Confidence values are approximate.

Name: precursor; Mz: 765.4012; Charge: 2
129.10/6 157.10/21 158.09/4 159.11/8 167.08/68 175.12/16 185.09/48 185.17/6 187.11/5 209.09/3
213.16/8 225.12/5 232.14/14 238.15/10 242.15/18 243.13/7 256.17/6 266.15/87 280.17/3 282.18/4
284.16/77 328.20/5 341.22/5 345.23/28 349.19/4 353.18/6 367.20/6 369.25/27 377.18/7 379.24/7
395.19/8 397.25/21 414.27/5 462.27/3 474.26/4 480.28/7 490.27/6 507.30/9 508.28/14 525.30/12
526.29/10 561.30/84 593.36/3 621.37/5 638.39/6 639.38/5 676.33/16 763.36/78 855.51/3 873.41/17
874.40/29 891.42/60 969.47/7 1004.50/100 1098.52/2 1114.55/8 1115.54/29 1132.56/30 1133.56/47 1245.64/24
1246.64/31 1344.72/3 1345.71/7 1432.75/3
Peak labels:
175.12 y1+
232.14 y2+
345.23 y3+
474.26 y4+
561.30 y5+
676.33 y6+
763.36 y7+
891.42 y8+
1004.50 y9+
1132.56 y10+
1245.64 y11+
1344.72 y12+
185.09 b2+
284.16 b3+
397.25 b4+
525.30 b5+
638.39 b6+
158.09 y1-NH3+
328.20 y3-NH3+
873.41 y8-H2O+
874.40 y8-NH3+
1114.55 y10-H2O+
1115.54 y10-NH3+
167.08 b2-H2O+
266.15 b3-H2O+
379.24 b4-H2O+
507.30 b5-H2O+
508.28 b5-NH3+
157.10 a2+
256.17 a3+
369.25 a4+
159.11 int. SV-CO
185.17 int. VL-CO
187.11 int. SV
213.16 int. VL
225.12 int. EL-H2O
242.15 int. LQ
243.13 int. EL
341.22 int. VLQ
1246.64 y11+ isotope
Best hit: PSVLQLQSDSELGR isolated at M+1
Confidence: high, 90%
Next best: none
Formula: C64H109N19O24
Monoisotopic mass: 1527.7893 Da
Intensity explained: 86%
From protein: Cytoplasmic dynein 1 intermediate chain 1 (DYNC1I1, O14576)
Protein's organism: Homo sapiens
Observed mass: 1528.788 Da (M+1 peak)
Order not fixed by the main ion series: P1-S2

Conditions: Sampled organism(s): Homo sapiens. Fragmentation mode: HCD.